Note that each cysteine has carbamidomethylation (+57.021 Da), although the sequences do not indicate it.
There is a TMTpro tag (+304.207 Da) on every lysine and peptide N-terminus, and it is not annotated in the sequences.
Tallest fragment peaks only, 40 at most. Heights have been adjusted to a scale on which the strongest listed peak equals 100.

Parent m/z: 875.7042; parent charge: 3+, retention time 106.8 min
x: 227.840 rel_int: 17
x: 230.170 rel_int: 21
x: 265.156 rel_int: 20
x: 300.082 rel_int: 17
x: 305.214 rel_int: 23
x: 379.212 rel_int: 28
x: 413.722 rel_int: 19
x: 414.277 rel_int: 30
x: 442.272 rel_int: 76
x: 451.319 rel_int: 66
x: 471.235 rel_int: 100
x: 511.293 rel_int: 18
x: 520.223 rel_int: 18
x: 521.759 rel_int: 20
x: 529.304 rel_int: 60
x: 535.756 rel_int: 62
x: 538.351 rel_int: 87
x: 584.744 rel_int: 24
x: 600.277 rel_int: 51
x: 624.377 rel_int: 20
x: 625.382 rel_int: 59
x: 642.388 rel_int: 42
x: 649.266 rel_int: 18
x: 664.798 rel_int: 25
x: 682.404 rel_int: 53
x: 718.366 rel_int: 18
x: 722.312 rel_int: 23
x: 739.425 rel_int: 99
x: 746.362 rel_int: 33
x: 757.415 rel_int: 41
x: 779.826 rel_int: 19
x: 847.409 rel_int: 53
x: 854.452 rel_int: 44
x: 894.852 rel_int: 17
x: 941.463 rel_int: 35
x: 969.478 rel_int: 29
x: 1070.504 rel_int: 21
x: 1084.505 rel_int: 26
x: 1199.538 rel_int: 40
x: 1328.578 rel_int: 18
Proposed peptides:
- HSLDS[+79.9663]DEEEDDDDGGSSK: confident, 99%
Chemical formula: C89[13C]14H160N23[15N]4O50P | Calculated monoisotopic mass: 2624.0896 Da | Precursor mass error: +0.4 ppm | Matched intensity: 83% | Protein match: CD2 antigen cytoplasmic tail-binding protein 2 (CD2BP2, O95400) | Location: 45-62 | Protein's organism: Homo sapiens | Measured neutral mass: 2624.091 Da | Order not shown by the fragments: S5-D6
Annotation:
x: 227.840 rel_int: 17 annotation: unassigned
x: 230.170 rel_int: 21 annotation: unassigned
x: 265.156 rel_int: 20 annotation: b(2)++
x: 300.082 rel_int: 17 annotation: unassigned
x: 305.214 rel_int: 23 annotation: tag ion
x: 379.212 rel_int: 28 annotation: b(4)++
x: 413.722 rel_int: 19 annotation: b(5)-H3PO4++
x: 414.277 rel_int: 30 annotation: a(1)
x: 442.272 rel_int: 76 annotation: b(1)
x: 451.319 rel_int: 66 annotation: y(1)
x: 471.235 rel_int: 100 annotation: b(6)-H3PO4++
x: 511.293 rel_int: 18 annotation: b(2)-H2O
x: 520.223 rel_int: 18 annotation: b(6)++
x: 521.759 rel_int: 20 annotation: unassigned
x: 529.304 rel_int: 60 annotation: b(2)
x: 535.756 rel_int: 62 annotation: b(7)-H3PO4++
x: 538.351 rel_int: 87 annotation: y(2)
x: 584.744 rel_int: 24 annotation: b(7)++
x: 600.277 rel_int: 51 annotation: unassigned
x: 624.377 rel_int: 20 annotation: b(3)-H2O
x: 625.382 rel_int: 59 annotation: y(3)
x: 642.388 rel_int: 42 annotation: b(3)
x: 649.266 rel_int: 18 annotation: b(8)++
x: 664.798 rel_int: 25 annotation: unassigned
x: 682.404 rel_int: 53 annotation: y(4)
x: 718.366 rel_int: 18 annotation: unassigned
x: 722.312 rel_int: 23 annotation: b(10)-H3PO4++
x: 739.425 rel_int: 99 annotation: y(5)
x: 746.362 rel_int: 33 annotation: unassigned
x: 757.415 rel_int: 41 annotation: b(4)
x: 779.826 rel_int: 19 annotation: b(11)-H3PO4++
x: 847.409 rel_int: 53 annotation: unassigned
x: 854.452 rel_int: 44 annotation: y(6)
x: 894.852 rel_int: 17 annotation: b(13)-H3PO4++
x: 941.463 rel_int: 35 annotation: b(6)-H3PO4
x: 969.478 rel_int: 29 annotation: y(7)
x: 1070.504 rel_int: 21 annotation: b(7)-H3PO4
x: 1084.505 rel_int: 26 annotation: y(8)
x: 1199.538 rel_int: 40 annotation: y(9)
x: 1328.578 rel_int: 18 annotation: y(10)

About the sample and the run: The specimen is from Homo sapiens. Recorded for this sample: method: TMTpro 18-plex, Orbitrap HCD MS2. Digested with trypsin. Dissociation method: HCD.